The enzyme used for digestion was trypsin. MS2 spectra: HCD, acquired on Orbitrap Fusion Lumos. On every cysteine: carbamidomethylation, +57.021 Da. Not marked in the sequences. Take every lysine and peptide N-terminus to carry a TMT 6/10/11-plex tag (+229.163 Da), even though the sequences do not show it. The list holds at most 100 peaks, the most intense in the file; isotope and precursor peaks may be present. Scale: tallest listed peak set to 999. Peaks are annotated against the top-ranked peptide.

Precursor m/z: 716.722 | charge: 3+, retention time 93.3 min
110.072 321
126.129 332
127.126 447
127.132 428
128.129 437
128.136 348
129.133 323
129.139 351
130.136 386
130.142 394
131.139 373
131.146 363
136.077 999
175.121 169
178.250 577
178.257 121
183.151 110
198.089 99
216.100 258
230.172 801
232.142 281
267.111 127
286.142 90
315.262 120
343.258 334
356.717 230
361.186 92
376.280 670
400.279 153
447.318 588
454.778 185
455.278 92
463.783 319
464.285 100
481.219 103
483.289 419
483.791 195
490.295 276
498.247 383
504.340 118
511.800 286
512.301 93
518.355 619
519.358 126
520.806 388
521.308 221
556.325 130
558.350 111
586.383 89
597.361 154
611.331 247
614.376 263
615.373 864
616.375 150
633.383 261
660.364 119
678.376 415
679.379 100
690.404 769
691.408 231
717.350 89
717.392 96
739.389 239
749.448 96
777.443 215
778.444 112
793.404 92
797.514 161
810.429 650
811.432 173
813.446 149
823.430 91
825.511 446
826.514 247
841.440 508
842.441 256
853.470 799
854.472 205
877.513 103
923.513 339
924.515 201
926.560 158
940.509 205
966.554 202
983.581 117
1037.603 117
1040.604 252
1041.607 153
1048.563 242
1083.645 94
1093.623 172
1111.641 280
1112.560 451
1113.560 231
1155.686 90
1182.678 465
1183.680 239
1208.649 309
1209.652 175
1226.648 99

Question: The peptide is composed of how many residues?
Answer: Peptide length = 17 residues.

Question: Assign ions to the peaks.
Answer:
| m/z | ion |
|---|---|
| 136.077 | imm Y |
| 230.172 | intact tag |
| 810.429 | y7 |
| 841.440 | b5 |
| 1112.560 | b8 |
| 127.126 | tag reporter |
| 128.129 | tag reporter |
| 127.132 | tag reporter |
| 678.376 | b4 |
| 130.142 | tag reporter |
| 130.136 | tag reporter |
| 498.247 | y4 |
| 131.139 | tag reporter |
| 131.146 | tag reporter |
| 129.139 | tag reporter |
| 128.136 | tag reporter |
| 923.513 | y8 |
| 343.258 | b1 |
| 126.129 | tag reporter |
| 129.133 | tag reporter |
| 110.072 | imm H |
| 1208.649 | y11 |
| 232.142 | y2 |
| 490.295 | b2 |
| 614.376 | b4-CH4SO |
| 842.441 | b5 isotope |
| 611.331 | y5 |
| 1048.563 | b8-CH4SO |
| 739.389 | y6 |
| 1113.560 | b8 isotope |
| 777.443 | b5-CH4SO |
| 940.509 | b6 |
| 924.515 | y8 isotope |
| 1209.652 | y11 isotope |
| 811.432 | y7 isotope |
| 1093.623 | y10 |
| 175.121 | y1 |
| 813.446 | a5 |
| 315.262 | a1 |
| 660.364 | b4-H2O |
| 778.444 | b5-CH4SO isotope |
| 481.219 | y4-NH3 |
| 679.379 | b4 isotope |
| 361.186 | y3 |
| 793.404 | y7-NH3 |
| 823.430 | b5-H2O |
| 286.142 | int(N[Deamidated]GL) |

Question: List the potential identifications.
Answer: LM[Oxidation]STYVN[Deamidated]GLLAQIHEGR, probability 99%